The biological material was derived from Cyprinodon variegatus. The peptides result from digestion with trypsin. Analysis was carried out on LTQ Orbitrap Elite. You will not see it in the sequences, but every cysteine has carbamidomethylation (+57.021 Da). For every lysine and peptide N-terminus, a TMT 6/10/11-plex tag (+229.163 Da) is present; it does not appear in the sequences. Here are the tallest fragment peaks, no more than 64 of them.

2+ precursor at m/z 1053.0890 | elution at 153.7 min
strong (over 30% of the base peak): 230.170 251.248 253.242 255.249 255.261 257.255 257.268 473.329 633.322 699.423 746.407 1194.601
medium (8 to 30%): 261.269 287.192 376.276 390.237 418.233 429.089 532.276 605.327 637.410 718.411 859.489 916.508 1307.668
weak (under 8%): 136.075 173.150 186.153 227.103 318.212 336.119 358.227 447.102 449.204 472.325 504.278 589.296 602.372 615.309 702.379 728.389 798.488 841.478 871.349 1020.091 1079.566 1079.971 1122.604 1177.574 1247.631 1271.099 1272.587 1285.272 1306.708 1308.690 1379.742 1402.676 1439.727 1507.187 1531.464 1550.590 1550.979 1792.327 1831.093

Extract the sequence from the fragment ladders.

Charge 2+ and m/z 1053.0890 put the neutral mass of the precursor at 2104.163 Da.

y-ion ladder, read starting at the C-terminus, from H2O plus a proton (19.018):
y1 376.276: +357.258 = K(+229.16)
y2 473.329: +97.053 = P
y3 602.372: +129.043 = E
y4 699.423: +97.051 = P
y5 798.488: +99.065 = V
From: last y ion; to: whole peptide (MH+); difference: 1306.68 = an unread stretch

Stepping through the b ions from the N-terminus, beginning from a proton (1.007):
b1 287.192: +286.185 = G with the terminal +229.16
b2 418.233: +131.041 = M
b3 532.276: +114.043 = N
b4 633.322: +101.046 = T
b5 746.407: +113.085 = L/I
b6 859.489: +113.082 = L/I
b7 916.508: +57.019 = G
b8 1079.566: +163.058 = Y
b9 1194.601: +115.035 = D
b10 1307.668: +113.067 = L/I

The match is the peptide GMNTLIGYDLVPEPK. Its calculated mass is 2104.164 Da. The mass differences alone cannot distinguish L from I.

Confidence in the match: confident
Peak annotations: [(376.276, "y1"), (473.329, "y2"), (602.372, "y3"), (699.423, "y4"), (798.488, "y5"), (287.192, "b1"), (418.233, "b2"), (532.276, "b3"), (633.322, "b4"), (746.407, "b5"), (859.489, "b6"), (916.508, "b7"), (1079.566, "b8"), (1194.601, "b9"), (1307.668, "b10"), (615.309, "b4-H2O"), (728.389, "b5-H2O"), (841.478, "b6-H2O"), (1177.574, "b9-NH3"), (390.237, "a2"), (504.278, "a3"), (605.327, "a4"), (718.411, "a5"), (227.103, "int PE"), (336.119, "int GYD"), (449.204, "int IGYD"), (136.075, "immonium Y"), (230.170, "cleaved tag")]